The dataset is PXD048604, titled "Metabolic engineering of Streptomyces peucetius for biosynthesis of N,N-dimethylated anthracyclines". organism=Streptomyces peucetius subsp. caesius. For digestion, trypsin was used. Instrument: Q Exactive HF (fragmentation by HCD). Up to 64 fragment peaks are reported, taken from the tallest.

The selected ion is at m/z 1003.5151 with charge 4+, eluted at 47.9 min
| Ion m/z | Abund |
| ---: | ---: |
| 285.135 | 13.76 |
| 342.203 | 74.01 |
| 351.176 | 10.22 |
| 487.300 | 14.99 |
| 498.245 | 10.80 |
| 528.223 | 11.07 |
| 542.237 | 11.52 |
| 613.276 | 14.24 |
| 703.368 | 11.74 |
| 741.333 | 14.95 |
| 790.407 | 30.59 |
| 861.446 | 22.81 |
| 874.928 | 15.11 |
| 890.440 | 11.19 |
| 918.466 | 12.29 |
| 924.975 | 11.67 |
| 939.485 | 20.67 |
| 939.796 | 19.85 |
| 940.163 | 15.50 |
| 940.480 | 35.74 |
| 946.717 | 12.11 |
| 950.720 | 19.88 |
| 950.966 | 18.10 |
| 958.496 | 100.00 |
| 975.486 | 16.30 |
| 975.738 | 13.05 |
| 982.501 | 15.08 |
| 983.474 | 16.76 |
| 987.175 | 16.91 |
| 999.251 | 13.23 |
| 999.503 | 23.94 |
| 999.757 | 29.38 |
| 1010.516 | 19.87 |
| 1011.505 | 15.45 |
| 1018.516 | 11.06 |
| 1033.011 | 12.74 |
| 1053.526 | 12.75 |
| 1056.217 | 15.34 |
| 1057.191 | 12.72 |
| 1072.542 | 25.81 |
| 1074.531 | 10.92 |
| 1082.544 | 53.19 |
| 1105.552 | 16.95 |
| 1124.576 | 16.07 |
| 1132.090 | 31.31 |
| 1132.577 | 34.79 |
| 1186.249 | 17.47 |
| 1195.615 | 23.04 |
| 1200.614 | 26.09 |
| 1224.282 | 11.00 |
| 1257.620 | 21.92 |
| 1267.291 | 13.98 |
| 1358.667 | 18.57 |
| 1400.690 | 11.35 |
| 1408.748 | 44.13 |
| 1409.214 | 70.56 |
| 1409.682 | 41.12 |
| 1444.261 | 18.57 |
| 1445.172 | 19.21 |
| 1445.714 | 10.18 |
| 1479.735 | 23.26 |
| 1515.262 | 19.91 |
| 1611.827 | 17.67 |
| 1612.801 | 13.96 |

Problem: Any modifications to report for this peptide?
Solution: Negative.

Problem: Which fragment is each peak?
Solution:
ion	m/z
y_4+	487.30
y_6+	703.37
y_7+	790.41
y_8+	861.45
y_9+	958.50
y_10+	1072.54
y_11+	1200.61
y_12+	1257.62
y_13+	1358.67
y_19++	1033.01
y_20++	1082.54
y_21++	1132.09
y_26+++	939.49
y_28++	1479.74
y_29++	1515.26
y_29+++	1010.52
y_30+++	1056.22
y_34+++	1186.25
b_3+	342.20
b_9+	982.50
b_10+	1053.53
b_11+	1124.58
b_12+	1195.62
b_16+	1611.83
b_17++	874.93
b_29+++	1018.52
b_31+++	1074.53
b_33+++	1132.58
y_9-H2O+	940.48
p-NH3++++	999.25
int(FH)	285.14
int(HAAA)	351.18
p-NH3++++ 13C	999.50
p-NH3++++ 13C2	999.76

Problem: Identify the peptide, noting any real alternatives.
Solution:
#1 LVELGADFHAAAPFTAHVVADRNLHTGQNPASSEQLAR, probability 0.99

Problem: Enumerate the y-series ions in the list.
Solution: y4, y6, y7, y8, y9, y10, y11, y12, y13, y19, y20, y21, y26, y28, y29, y30 and y34.

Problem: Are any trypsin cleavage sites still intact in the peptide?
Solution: Yes; the enzyme missed 1, after R22.

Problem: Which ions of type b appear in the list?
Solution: b3, b9, b10, b11, b12, b16, b17, b29, b31 and b33.

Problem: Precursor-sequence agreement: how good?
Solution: The error is +4.1 ppm, given a calculated m/z of 1003.5110.